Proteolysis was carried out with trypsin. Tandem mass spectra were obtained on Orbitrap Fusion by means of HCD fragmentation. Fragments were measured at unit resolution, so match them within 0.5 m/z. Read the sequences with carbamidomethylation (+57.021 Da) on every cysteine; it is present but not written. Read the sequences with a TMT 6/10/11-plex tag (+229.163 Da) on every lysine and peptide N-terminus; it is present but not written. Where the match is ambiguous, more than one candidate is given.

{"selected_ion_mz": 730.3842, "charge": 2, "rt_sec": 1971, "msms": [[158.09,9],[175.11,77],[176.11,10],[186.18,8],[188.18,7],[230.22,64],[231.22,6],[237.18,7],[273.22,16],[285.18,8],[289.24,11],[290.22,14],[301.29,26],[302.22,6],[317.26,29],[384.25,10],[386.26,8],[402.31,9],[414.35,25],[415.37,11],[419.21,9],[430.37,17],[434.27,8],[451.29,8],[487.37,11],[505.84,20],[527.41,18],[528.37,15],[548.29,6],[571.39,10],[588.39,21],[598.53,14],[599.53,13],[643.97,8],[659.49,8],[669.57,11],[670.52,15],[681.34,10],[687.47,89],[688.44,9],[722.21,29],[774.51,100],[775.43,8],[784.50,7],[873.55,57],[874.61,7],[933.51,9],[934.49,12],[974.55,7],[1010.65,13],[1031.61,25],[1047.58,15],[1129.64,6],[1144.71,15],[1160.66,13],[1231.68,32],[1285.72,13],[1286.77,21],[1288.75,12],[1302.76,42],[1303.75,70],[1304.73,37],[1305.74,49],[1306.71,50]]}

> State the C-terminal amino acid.
R, arginine.

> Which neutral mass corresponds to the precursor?
The expression (m/z − 1.00728) × 2 evaluates to 1458.754 Da.

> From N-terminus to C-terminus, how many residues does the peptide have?
11 residues.

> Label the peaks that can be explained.
175.11  y(1)
290.22  y(2)
419.21  y(3)
548.29  y(4)
933.51  y(8)
301.29  b(1)
414.35  b(2)
527.41  b(3)
598.53  b(4)
669.57  b(5)
1285.72  b(10)
158.09  y(1)-NH3
273.22  a(1)
386.26  a(2)

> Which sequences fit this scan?
ALLAANEEEDR, 99%

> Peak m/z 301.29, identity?
It is b(1) at m/z 301.29: the first residue (A), charge 1+.